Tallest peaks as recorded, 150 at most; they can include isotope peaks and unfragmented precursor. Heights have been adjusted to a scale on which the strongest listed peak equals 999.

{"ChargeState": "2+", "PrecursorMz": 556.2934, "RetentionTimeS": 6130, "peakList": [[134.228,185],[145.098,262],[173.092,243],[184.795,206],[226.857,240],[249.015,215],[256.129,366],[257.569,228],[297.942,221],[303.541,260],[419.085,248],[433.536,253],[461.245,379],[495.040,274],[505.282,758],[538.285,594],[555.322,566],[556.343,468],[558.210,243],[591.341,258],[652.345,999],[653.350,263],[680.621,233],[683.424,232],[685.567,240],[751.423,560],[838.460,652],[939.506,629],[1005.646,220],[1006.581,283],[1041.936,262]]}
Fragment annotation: 505.28 -> y4 | 652.35 -> y5 +F | 751.42 -> y6 +V | 838.46 -> y7 +S | 939.51 -> y8 +T | 173.09 -> b2 +AT | 461.25 -> y8-H2O++ | 256.13 -> b3-H2O | 145.10 -> a2 | 653.35 -> y5 isotope
Possible sequences:
1) ATTSVFPFNK | 99%
Modifications: none | Elemental formula: C52H78N12O15 | Mass error: +1.2 ppm | Explained intensity: 46% | Protein: Aconitate hydratase, mitochondrial (ACO1, P19414) | Precursor neutral mass: 1110.572 Da | Peptide ends: one end was not made by the enzyme | Order not shown by the fragments: A1-T2, P7-K10

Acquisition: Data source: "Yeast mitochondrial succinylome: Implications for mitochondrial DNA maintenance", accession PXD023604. The sample analysed here came from Saccharomyces cerevisiae. Sample details: material: mitochondria (mitoplasts); genotype: wild type; extract: anti-succinyllysine enrichment. Digestion was done with trypsin. Acquired on LTQ Orbitrap Elite with HCD.